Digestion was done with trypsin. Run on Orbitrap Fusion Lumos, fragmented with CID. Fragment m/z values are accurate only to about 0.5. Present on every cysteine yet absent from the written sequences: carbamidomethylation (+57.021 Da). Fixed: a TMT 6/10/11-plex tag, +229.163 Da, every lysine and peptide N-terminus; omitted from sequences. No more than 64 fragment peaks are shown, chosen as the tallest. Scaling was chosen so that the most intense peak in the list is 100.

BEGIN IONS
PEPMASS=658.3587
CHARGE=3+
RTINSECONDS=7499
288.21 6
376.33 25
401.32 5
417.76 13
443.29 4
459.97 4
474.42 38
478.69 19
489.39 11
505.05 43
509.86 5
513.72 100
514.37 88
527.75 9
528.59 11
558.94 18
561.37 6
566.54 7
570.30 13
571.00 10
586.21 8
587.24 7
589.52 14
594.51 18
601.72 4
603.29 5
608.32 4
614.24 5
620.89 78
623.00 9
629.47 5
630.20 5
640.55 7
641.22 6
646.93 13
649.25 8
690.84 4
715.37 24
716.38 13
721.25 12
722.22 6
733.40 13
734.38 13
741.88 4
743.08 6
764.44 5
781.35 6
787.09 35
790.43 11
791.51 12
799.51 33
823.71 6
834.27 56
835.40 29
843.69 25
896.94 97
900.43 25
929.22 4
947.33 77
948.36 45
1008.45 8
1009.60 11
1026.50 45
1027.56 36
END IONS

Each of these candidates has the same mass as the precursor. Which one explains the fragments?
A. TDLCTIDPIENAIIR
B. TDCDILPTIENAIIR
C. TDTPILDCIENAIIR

Candidate B. How many b and y ions match? 6 for A, 12 for B and 5 for C.

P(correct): 0.99
Assigned peaks: y2 288.21, y3 401.32, y5 586.21, y6 715.37, y9 1026.50, y9^2 513.72, y10^2 570.30, y13^2 764.44, b4 721.25, b5 834.27, b6 947.33, b12^2 787.09, b13^2 843.69, b14^2 900.43, b9-H2O^2 620.89, y6 iso1 716.38, b4 iso1 722.22, b5 iso1 835.40, b6 iso1 948.36, y9 iso1 1027.56